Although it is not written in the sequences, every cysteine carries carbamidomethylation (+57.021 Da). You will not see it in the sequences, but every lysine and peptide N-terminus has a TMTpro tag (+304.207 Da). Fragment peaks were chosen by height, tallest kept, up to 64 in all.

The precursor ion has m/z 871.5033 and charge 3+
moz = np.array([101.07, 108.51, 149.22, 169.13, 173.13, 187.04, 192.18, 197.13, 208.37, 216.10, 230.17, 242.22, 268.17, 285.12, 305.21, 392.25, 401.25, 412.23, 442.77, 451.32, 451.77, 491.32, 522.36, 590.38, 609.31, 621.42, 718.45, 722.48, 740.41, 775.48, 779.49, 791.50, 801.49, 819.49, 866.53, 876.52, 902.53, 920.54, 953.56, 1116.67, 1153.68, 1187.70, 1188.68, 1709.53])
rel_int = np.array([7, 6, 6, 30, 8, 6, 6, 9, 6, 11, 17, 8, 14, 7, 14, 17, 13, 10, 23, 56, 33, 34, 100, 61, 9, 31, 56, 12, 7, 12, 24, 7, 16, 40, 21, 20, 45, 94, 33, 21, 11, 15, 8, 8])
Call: SVVQTTPVAGSQSLSSGTVAK, probability 99%
Mods: only the fixed ones | Formula: C100[13C]14H196N26[15N]4O38 | Theoretical neutral mass: 2611.4678 Da | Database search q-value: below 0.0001 | Organism: Mus musculus | Neutral mass: 2611.488 Da | Order not shown by the fragments: P7-V8, G10-Q12, S13-L14
Fragment matches: y1 (451.32), y2 (522.36), y3 (621.42), y4 (722.48), y5 (779.49), y6 (866.53), y7 (953.56), y9 (1153.68), b1 (392.25), b2 (491.32), b3 (590.38), b4 (718.45), b5 (819.49), b6 (920.54), b8 (1116.67), b9 (1187.70), y13-NH3²⁺ (740.41), b5-H2O (801.49), b6-H2O (902.53), a5 (791.50), internal PV-CO (169.13), internal PV (197.13), internal SQ (216.10), internal PVA (268.17), Q immonium (101.07), cleaved tag (305.21)

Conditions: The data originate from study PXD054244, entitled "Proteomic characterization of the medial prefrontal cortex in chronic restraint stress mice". Species of origin: Mus musculus. Digested with trypsin. What were the spectra measured on? Orbitrap Fusion Lumos.